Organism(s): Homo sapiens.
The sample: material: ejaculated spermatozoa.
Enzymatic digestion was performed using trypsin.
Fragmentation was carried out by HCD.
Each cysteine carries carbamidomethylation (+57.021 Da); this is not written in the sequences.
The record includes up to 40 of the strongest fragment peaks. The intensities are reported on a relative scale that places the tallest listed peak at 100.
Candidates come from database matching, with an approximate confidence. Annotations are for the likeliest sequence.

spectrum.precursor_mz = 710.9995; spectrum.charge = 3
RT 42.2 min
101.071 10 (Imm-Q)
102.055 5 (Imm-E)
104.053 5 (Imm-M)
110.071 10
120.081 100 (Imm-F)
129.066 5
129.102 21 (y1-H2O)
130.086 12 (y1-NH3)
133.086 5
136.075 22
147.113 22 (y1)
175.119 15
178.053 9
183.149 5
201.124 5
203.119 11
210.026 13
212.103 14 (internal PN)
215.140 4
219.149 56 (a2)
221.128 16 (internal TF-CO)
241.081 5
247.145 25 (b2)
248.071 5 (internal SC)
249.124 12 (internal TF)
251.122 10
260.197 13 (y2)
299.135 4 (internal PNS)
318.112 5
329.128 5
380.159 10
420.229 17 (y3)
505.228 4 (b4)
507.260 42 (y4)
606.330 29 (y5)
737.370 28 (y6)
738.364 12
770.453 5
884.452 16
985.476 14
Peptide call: FVEEQGPNSSATFMVSCLK
How sure: very high, 99%
Modifications: only the fixed ones; Elemental formula: C92H143N23O31S2; Theoretical neutral mass: 2129.9762 Da; Mass error: +0.2 ppm; Intensity explained: 71%; Protein match: Gem-associated protein 4 (GEMIN4, P57678)